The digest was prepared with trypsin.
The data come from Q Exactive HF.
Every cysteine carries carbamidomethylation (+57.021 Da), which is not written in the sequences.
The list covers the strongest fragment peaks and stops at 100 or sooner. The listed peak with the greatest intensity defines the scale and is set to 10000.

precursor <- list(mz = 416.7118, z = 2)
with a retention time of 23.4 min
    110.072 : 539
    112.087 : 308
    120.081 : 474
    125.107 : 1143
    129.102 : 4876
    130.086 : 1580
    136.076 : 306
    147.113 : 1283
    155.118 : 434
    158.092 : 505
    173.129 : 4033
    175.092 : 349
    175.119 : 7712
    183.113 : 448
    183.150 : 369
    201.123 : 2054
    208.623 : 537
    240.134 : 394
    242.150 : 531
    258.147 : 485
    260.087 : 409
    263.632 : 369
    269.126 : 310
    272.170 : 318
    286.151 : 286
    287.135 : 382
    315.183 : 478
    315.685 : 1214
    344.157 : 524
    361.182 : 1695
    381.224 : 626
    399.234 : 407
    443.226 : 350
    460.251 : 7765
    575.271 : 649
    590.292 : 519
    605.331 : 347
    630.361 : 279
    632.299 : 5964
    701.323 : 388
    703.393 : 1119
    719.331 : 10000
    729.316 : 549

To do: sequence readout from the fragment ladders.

The precursor appears at m/z 416.7118 with charge 2+; its neutral mass is 831.409 Da.

Starting from water plus a proton (19.018), the y series reads from the C-terminus:
y1 175.119: +156.101 = R
y 361.182: +186.063 = perhaps W, or A + D, or E + G (order unknown)
y 460.251: +99.069 = V
y 575.271: +115.020 = D
y 632.299: +57.028 = G
y 719.331: +87.032 = S
Whole peptide (MH+) minus the last y ion: 113.09 = L/I

b series read N-terminus first; origin at a proton (1.007):
b2 201.123: +200.116 = perhaps L/I + S, or T + V (order unknown)
b3 258.147: +57.024 = G

Result: LSGDV[186.063 Da]R, incomplete where a mass is shown. Any L could be I.

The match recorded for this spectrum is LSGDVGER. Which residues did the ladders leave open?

GE accounts for the 186.063 gap (calc. 186.064).
Peptide mass: 831.409 Da (calculated).

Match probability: 99%
Explained peaks: [(175.119, "y1"), (361.182, "y3"), (460.251, "y4"), (575.271, "y5"), (632.299, "y6"), (719.331, "y7"), (201.123, "b2"), (258.147, "b3"), (158.092, "y1-NH3"), (286.151, "y2-H2O"), (287.135, "y2-NH3"), (344.157, "y3-NH3"), (443.226, "y4-NH3"), (701.323, "y7-H2O"), (183.113, "b2-H2O"), (240.134, "b3-H2O"), (173.129, "a2"), (260.087, "int. SGD"), (112.087, "imm(R-NH3)")]